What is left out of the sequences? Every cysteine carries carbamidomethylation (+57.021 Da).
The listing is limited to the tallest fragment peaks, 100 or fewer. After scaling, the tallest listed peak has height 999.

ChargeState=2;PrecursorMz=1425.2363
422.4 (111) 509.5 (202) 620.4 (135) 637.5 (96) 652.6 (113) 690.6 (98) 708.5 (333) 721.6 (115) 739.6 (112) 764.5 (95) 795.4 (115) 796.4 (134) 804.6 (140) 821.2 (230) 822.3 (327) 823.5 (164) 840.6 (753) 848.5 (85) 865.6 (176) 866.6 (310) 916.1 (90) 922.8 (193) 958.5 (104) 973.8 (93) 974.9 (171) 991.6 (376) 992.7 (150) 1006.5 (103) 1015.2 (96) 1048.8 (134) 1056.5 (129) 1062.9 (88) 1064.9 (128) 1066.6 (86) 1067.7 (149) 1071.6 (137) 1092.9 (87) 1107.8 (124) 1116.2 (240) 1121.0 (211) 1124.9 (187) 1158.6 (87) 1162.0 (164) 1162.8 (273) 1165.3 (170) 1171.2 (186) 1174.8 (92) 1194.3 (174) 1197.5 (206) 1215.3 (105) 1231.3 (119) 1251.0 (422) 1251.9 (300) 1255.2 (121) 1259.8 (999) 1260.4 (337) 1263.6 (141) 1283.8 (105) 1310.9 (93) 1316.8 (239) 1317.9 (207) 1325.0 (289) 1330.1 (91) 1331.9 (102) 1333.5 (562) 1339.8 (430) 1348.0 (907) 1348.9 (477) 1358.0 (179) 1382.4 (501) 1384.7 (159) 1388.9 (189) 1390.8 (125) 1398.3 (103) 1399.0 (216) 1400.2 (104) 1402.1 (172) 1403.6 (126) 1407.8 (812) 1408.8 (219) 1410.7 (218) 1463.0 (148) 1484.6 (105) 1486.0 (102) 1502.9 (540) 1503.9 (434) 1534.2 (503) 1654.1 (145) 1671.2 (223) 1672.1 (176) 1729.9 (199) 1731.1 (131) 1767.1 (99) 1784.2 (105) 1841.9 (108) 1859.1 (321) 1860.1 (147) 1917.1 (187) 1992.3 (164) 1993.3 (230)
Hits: {"SPFGGGVHTPELHADNLEGILAQSPGLK[+8.0142]": 0.99}
Modified residues: a heavy SILAC label on K28; Calculated monoisotopic mass: 2848.4599 Da; Precursor error: -0.7 ppm; Matched intensity: 48%; Bonds covered: 17 of 27; Measured neutral mass: 2848.458 Da
Assignments:
422.4	y4+
509.5	y5+
620.4	y6-NH3+
637.5	y6+
690.6	y7-H2O+
708.5	y7+
721.6	b8-H2O+
739.6	b8+
804.6	y8-NH3+
840.6	b9+
973.8	y10-H2O+
991.6	y10+
992.7	y10+ M+1
1056.5	y20++
1066.6	b11+
1121.0	y11+
1124.9	y21++
1231.3	y24++
1251.0	y25-H2O++
1259.8	y25++
1316.8	b13+
1317.9	b13+ M+1
1333.5	y26++
1348.0	y13+
1348.9	y13+ M+1
1463.0	y14+
1502.9	b15+
1503.9	b15+ M+1
1534.2	y15+
1671.2	y16+
1672.1	y16+ M+1
1729.9	b17+
1731.1	b17+ M+1
1767.1	y17-NH3+
1784.2	y17+
1859.1	b18+
1860.1	b18+ M+1

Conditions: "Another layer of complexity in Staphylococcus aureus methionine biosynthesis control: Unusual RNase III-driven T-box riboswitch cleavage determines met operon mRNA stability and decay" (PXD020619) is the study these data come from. The biological material was derived from Staphylococcus aureus subsp. aureus str. Newman. Digested with trypsin. The peptide ions were fragmented by CID. The fragment scans are low resolution (about ±0.5 m/z).